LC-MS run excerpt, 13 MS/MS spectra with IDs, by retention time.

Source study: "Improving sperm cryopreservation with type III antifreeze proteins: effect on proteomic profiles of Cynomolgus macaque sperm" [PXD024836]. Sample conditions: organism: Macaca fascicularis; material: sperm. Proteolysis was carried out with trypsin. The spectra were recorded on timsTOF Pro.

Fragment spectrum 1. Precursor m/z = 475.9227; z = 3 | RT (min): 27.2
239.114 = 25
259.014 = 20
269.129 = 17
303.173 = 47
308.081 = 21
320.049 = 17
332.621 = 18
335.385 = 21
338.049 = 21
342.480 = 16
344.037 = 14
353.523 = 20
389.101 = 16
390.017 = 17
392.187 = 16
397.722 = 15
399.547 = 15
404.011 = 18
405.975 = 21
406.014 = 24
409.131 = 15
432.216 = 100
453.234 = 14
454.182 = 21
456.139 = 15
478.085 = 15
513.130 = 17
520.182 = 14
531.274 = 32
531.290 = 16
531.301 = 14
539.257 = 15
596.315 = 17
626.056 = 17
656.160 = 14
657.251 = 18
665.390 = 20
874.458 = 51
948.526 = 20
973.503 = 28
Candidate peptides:
- TLTHVLETVEQR: high
Annotation:
303.173,y2
432.216,y3
531.290,y4
874.458,y7
453.234,b4
665.390,b6
397.722,b7^2

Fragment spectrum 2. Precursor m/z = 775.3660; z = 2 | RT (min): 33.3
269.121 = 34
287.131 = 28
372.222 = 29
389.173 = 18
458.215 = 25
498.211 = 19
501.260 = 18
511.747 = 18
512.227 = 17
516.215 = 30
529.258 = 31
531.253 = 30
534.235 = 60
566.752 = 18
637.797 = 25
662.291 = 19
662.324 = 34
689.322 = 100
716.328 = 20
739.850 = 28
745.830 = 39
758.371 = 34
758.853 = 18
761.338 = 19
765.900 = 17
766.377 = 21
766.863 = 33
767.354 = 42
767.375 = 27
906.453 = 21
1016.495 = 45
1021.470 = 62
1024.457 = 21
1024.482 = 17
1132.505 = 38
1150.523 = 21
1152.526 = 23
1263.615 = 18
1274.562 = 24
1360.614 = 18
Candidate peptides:
- ATNLEDMLKEEEK: high
Annotation:
534.235,y4
662.324,y5
906.453,y7
1021.470,y8
1150.523,y9
1263.615,y10
689.322,y11^2
739.850,y12^2
287.131,b3
529.258,b5
1016.495,b9
1274.562,b11
637.797,b11^2
516.215,y4-H2O
758.371,y6-NH3
1132.505,y9-H2O
566.752,y9-H2O^2
1360.614,y11-NH3
269.121,b3-H2O
512.227,b5-NH3
501.260,a5
766.377,parent-H2O^2
766.863,parent-NH3^2

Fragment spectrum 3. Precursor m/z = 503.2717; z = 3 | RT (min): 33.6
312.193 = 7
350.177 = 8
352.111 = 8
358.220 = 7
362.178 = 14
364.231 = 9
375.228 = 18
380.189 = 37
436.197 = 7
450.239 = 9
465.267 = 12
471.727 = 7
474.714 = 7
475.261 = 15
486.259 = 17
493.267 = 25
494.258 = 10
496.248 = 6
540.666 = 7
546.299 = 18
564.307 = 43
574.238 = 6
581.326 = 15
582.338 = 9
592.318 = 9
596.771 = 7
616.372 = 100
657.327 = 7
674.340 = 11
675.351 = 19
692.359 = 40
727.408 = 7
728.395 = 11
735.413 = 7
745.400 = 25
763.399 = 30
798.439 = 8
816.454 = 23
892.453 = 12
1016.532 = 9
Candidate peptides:
- ELHLAQAEIQSLR: high
Annotation:
375.228,y3
616.372,y5
816.454,y7
380.189,b3
493.267,b4
564.307,b5
692.359,b6
763.399,b7
892.453,b8
486.259,y4-NH3
727.408,y6-H2O
728.395,y6-NH3
798.439,y7-H2O
362.178,b3-H2O
475.261,b4-H2O
546.299,b5-H2O
675.351,b6-NH3
745.400,b7-H2O
494.258,b9-H2O^2
364.231,internal LHL
450.239,internal HLAQ

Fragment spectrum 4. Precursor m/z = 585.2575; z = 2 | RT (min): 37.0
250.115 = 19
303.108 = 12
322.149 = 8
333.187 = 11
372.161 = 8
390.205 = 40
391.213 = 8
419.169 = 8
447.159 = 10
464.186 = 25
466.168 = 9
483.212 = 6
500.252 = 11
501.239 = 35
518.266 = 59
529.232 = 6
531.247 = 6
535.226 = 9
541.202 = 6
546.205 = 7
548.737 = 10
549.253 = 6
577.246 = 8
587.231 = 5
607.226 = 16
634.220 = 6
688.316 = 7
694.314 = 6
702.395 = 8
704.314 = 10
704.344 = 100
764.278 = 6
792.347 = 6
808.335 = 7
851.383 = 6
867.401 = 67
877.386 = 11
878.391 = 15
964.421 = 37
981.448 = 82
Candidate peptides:
- GMNYWQGWK: high
Annotation:
333.187,y2
390.205,y3
518.266,y4
704.344,y5
867.401,y6
981.448,y7
303.108,b3
466.168,b4
500.252,y4-H2O
501.239,y4-NH3
964.421,y7-NH3
372.161,internal WQG
464.186,internal NYW
535.226,internal YWQG

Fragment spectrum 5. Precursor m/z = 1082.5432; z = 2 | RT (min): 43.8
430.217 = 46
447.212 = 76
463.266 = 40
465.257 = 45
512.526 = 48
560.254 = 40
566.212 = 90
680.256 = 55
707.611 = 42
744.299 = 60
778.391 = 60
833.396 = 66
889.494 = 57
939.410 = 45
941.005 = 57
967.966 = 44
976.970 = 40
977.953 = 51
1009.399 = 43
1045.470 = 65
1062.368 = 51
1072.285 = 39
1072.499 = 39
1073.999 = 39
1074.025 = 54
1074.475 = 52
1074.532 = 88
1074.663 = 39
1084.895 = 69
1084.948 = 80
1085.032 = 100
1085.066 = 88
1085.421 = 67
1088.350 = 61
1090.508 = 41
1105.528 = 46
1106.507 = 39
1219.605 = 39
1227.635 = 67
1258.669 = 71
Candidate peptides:
- LVHNNEAQQAIISALDDANK: fairly high
Annotation:
447.212,y4
833.396,y8
1258.669,y12
778.391,b7
1105.528,b10
967.966,y18-NH3^2
1074.025,parent-NH3^2
1074.532,parent-NH3^2+i

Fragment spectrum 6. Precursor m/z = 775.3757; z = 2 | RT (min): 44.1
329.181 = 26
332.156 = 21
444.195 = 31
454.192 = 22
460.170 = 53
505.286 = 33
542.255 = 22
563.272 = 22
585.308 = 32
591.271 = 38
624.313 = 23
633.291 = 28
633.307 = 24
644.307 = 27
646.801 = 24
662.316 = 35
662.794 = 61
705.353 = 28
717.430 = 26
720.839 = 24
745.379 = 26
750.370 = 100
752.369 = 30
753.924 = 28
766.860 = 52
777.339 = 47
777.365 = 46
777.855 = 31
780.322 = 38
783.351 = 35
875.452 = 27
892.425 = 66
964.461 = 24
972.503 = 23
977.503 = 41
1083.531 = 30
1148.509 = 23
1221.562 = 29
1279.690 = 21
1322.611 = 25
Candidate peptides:
- NLTDENIM(ox)SVLER: fairly high
Annotation:
750.370,y6
977.503,y8
1221.562,y10
1322.611,y11
329.181,b3
444.195,b4
783.351,b7-NH3
766.860,parent-NH3^2

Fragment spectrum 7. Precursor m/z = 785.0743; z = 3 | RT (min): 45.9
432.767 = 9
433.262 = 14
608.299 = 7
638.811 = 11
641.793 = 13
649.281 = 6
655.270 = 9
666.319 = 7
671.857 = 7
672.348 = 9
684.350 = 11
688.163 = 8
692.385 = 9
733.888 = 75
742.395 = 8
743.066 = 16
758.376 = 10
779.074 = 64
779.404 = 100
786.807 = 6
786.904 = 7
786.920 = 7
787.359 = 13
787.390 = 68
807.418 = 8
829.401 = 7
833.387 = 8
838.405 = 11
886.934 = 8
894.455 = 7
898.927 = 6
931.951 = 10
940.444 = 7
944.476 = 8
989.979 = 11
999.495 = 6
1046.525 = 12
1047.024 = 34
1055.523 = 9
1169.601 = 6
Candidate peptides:
- EPLKLEDSVAYEDHGITVLPK: fairly high
Annotation:
432.767,y8^2
671.857,y12^2
886.934,y16^2
898.927,b16^2
1055.523,b19^2
692.385,b6-H2O
807.418,b7-H2O
894.455,b8-H2O
833.387,b15-H2O^2
940.444,b17-H2O^2
989.979,b18-H2O^2
1046.525,b19-H2O^2
1047.024,b19-NH3^2
779.074,parent-H2O^3
779.404,parent-NH3^3

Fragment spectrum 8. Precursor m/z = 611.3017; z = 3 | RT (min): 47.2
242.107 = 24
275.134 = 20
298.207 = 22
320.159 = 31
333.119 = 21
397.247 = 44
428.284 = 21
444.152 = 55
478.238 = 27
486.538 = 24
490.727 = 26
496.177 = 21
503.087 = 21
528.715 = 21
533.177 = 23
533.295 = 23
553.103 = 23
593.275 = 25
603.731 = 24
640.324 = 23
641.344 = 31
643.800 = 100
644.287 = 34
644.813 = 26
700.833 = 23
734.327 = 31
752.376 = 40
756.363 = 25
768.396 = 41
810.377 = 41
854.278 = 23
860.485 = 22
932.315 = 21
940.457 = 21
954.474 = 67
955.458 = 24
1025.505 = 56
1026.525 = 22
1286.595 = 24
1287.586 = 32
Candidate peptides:
- GYVLITC(cam)AWQNEIHK: fairly high
Annotation:
768.396,y6
954.474,y7
1025.505,y8
593.275,y9^2
1286.595,y10
643.800,y10^2
320.159,b3
333.119,internal TC(cam)A

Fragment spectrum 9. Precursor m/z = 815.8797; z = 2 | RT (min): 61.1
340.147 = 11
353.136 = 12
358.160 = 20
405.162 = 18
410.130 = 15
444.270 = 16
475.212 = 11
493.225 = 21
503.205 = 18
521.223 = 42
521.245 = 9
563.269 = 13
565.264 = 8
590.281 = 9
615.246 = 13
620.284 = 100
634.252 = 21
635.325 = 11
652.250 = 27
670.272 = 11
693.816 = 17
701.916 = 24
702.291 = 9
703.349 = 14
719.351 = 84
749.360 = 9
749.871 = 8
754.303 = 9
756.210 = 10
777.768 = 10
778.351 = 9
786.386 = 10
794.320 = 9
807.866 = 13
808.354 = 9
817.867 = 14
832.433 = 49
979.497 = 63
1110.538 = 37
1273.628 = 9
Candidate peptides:
- EIDYMFLVGTEEGK: high
Annotation:
563.269,y5
620.284,y6
719.351,y7
832.433,y8
979.497,y9
1110.538,y10
1273.628,y11
358.160,b3
521.223,b4
652.250,b5
340.147,b3-H2O
503.205,b4-H2O
634.252,b5-H2O
493.225,a4

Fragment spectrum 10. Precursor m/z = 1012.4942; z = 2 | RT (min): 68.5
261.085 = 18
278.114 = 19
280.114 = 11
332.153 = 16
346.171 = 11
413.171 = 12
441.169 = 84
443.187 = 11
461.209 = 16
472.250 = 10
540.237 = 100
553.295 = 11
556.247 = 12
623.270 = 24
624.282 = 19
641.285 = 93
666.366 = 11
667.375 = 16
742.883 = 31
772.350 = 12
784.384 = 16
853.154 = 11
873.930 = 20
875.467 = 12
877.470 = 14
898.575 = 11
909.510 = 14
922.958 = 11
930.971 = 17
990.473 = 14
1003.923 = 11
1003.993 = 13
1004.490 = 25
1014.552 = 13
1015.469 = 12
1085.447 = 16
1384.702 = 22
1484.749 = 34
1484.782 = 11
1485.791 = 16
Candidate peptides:
- YNYVTPTNYLELVSGYK: fairly high
Annotation:
553.295,y5
666.366,y6
1484.749,y13
742.883,y13^2
873.930,y15^2
930.971,y16^2
278.114,b2
441.169,b3
540.237,b4
641.285,b5
261.085,b2-NH3
623.270,b5-H2O
413.171,a3
1003.993,parent-NH3^2
1004.490,parent-NH3^2+i

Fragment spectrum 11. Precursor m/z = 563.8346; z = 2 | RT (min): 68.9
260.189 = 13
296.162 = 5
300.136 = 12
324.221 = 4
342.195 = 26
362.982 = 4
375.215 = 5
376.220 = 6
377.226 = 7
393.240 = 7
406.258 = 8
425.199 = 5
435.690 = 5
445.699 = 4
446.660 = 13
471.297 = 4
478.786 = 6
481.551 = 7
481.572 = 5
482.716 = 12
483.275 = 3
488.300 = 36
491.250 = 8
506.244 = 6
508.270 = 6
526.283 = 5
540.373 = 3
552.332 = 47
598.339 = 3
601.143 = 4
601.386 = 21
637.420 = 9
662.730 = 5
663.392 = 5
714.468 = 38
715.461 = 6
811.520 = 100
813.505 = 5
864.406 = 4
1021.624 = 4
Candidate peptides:
- DSIPLLLDLK: fairly high
Annotation:
488.300,y4
601.386,y5
714.468,y6
811.520,y7
526.283,b5
508.270,b5-H2O
552.332,internal PLLLD

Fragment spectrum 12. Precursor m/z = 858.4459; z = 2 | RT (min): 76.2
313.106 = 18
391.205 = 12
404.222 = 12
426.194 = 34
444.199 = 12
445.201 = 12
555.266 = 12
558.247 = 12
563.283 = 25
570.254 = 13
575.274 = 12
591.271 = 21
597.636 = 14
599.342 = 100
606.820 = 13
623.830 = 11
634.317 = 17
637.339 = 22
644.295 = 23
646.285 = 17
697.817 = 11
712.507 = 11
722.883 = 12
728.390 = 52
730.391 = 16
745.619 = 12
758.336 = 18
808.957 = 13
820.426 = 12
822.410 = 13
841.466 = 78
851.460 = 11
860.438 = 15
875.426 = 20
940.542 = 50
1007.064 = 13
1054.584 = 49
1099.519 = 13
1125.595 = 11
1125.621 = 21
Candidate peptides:
- ENSLFANVLEPVLDR: fairly high
Annotation:
599.342,y5
728.390,y6
841.466,y7
940.542,y8
1054.584,y9
1125.621,y10
444.199,b4
591.271,b5
875.426,b8
426.194,b4-H2O
644.295,b6-H2O
758.336,b7-H2O
1099.519,b10-H2O
563.283,a5

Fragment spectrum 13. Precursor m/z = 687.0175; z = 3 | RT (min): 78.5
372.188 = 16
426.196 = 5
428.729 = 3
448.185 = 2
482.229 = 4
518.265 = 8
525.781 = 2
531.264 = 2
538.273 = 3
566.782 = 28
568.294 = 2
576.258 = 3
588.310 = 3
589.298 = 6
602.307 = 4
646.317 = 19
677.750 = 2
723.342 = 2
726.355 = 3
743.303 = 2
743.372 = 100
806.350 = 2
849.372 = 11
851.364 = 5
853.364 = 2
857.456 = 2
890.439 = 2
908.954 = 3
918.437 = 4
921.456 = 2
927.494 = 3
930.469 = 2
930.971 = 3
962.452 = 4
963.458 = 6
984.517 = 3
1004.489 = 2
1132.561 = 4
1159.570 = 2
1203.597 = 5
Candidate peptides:
- QATLEAEIAGESKSPAESIK: fairly high
Annotation:
743.372,b7
927.494,b9
984.517,b10
726.355,b7-NH3